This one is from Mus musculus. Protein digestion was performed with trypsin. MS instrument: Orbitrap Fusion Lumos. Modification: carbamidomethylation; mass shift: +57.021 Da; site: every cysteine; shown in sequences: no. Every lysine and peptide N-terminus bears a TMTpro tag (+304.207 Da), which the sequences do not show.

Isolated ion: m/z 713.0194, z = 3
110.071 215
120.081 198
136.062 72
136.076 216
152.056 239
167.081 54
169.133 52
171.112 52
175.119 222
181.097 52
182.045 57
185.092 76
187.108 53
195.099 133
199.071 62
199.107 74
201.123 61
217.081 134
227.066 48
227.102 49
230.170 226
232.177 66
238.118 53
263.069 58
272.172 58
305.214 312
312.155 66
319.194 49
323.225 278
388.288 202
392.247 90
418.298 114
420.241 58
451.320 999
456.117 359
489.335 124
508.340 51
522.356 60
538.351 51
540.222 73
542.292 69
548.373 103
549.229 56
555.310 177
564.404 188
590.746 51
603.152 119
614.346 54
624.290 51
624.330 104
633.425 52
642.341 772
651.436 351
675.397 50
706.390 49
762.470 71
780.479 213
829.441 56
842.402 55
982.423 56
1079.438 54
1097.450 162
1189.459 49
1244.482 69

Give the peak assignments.
136.076 = imm(Y); 167.081 = internal SP-H2O; 185.092 = internal SP; 199.071 = internal ES-H2O; 201.123 = internal SI; 217.081 = internal ES; 263.069 = internal DM(+15.99); 305.214 = cleaved tag; 392.247 = b(1); 451.320 = y(1); 456.117 = internal PY(+79.97)D; 555.310 = b(2); 564.404 = y(2); 603.152 = internal PY(+79.97)DM(+15.99); 614.346 = a(3); 624.330 = b(3)-H2O; 633.425 = y(3)-H2O; 642.341 = b(3); 651.436 = y(3); 762.470 = y(4)-H2O; 780.479 = y(4); 982.423 = b(5); 1079.438 = b(6)-H2O; 1097.450 = b(6); 1244.482 = b(7)

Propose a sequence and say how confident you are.
SYSPY(+79.97)DM(+15.99)LESIK
Probability correct: 98%
Not ruled out: none

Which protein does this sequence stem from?
Annexin A2 (Anxa2, P07356), residues 234 to 245.

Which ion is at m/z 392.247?
mz=392.247; ion=b(1); description=the first residue (S), charge 1+

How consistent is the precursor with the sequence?
Against the calculated m/z of 713.0189, the error is +0.8 ppm.